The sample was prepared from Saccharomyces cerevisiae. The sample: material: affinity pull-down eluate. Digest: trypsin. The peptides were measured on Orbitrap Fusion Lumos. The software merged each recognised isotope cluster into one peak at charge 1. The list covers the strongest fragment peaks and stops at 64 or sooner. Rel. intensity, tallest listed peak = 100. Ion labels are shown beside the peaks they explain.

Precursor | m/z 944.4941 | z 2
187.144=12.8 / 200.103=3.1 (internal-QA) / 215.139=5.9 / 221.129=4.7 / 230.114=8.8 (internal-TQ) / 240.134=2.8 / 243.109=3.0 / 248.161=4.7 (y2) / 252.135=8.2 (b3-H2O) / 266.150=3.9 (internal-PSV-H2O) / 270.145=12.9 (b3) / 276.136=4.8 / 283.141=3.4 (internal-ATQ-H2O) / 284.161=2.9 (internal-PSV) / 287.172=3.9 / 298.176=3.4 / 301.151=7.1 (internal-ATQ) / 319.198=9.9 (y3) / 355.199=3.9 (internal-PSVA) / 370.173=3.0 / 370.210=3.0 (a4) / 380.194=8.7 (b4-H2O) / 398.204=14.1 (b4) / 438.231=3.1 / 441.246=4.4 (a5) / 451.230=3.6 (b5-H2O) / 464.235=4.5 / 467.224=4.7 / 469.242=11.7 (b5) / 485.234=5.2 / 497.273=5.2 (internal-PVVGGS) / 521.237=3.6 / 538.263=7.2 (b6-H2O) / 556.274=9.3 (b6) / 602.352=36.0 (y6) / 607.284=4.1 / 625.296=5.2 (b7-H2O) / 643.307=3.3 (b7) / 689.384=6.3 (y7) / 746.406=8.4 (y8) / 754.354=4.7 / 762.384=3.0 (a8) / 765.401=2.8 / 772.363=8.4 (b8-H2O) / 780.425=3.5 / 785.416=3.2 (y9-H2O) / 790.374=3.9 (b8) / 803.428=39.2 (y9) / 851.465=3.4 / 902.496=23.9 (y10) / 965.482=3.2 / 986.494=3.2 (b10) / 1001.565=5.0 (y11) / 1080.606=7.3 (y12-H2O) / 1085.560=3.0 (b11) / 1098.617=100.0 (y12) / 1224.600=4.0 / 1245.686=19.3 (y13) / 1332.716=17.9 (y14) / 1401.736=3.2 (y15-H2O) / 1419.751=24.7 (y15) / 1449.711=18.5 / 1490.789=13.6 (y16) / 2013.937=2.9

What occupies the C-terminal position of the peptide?
K, that is, lysine.

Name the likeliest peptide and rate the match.
PATQASSFPVVGGSPSVATK (prob. 99%)

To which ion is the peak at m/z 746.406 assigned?
m/z 746.406: y8, the last 8 residues (GSPSVATK), charge 1+.

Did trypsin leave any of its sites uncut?
There are none.

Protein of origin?
Nucleolar protein NET1 (NET1, P47035), residues 817 to 836.

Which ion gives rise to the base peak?
At m/z 1098.617 the ion is y12, which denotes the last 12 residues (PVVGGSPSVATK), charge 1+.